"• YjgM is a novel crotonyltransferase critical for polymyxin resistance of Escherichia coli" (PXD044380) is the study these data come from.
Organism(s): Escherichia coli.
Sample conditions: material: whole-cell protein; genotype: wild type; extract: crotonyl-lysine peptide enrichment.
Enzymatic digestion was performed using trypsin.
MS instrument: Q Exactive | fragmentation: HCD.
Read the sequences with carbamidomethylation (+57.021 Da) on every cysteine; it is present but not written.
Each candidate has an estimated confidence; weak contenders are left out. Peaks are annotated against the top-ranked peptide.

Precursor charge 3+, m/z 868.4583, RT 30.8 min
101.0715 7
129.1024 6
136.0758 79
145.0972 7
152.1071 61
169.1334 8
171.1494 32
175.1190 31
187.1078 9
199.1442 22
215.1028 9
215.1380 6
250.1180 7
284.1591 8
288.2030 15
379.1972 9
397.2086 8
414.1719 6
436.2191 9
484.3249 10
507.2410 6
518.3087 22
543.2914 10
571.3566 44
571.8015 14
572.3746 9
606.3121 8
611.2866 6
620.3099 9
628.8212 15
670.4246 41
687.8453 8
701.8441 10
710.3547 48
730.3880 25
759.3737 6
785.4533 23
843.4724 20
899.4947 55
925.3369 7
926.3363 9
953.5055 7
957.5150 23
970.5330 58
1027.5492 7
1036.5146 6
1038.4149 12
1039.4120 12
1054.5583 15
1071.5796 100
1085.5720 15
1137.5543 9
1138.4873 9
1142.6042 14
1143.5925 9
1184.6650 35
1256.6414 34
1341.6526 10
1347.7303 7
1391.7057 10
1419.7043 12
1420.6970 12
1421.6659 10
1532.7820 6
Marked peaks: y1 = 175.1190 | y2 = 288.2030 | y3 = 484.3249 | y4 = 571.3566 | y5 = 670.4246 | y6 = 785.4533 | y7 = 899.4947 | y8 = 970.5330 | y9 = 1071.5796 | y10 = 1184.6650 | y11 = 1347.7303 | b2 = 199.1442 | b4 = 518.3087 | b6 = 730.3880 | b7 = 843.4724 | b8 = 957.5150 | b9 = 1085.5720 | b9++ = 543.2914 | b10 = 1142.6042 | b10++ = 571.8015 | b11 = 1256.6414 | b11++ = 628.8212 | b12 = 1419.7043 | b12++ = 710.3547 | b13 = 1532.7820 | y8-NH3 = 953.5055 | y9-NH3 = 1054.5583 | b11-NH3++ = 620.3099 | b12-NH3++ = 701.8441 | a2 = 171.1494 | a12 = 1391.7057 | int(VS) = 187.1078 | int(DV) = 215.1028 | int(LT) = 215.1380 | int(SK[+68.0262]) = 284.1591 | int(NQGN) = 414.1719 | Q immonium = 101.0715 | Y immonium = 136.0758 | b12 13C = 1420.6970
Rank 1: VVYRPDINQGNYLTANDVSK[+68.0262]IR 99%
Molecular formula: C115H183N33O36
Share of listed intensity explained: 78%
Cleavages seen: 18 of 21
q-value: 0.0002
Neutral mass: 2602.353 Da